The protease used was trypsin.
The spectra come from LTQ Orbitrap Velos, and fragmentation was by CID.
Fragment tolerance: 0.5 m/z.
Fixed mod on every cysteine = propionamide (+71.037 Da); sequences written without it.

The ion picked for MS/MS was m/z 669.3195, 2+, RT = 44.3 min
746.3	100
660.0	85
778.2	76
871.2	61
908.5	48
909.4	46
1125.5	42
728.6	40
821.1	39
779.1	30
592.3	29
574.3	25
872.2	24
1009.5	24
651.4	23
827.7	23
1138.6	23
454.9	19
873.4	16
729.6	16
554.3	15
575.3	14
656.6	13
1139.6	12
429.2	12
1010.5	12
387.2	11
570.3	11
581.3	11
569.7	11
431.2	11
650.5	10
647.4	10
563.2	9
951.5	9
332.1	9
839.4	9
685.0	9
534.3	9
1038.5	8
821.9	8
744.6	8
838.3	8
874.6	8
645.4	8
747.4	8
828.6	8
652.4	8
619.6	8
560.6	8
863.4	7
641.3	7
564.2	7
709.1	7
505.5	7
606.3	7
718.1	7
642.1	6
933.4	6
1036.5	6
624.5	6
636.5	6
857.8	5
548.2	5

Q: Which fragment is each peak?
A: y3 387.2, y4 534.3, y6 746.3, y7 909.4, y8 1038.5, y9 1125.5, y9++ 563.2, b4 429.2, b5 592.3, b8 951.5, b5-H2O 574.3, b8-H2O 933.4, precursor-H2O++ 660.0, y6 M+1 747.4

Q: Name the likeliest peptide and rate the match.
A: VLSEYPDFPDR
Certainty: very high, 99%
Other candidates: none close

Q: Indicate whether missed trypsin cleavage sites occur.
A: None were missed.

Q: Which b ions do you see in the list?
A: b4, b5 and b8.

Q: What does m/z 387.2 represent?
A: The peak at m/z 387.2 comes from y3, that is, the last 3 residues (PDR), charge 1+.

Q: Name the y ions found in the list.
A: y3, y4, y6, y7, y8 and y9.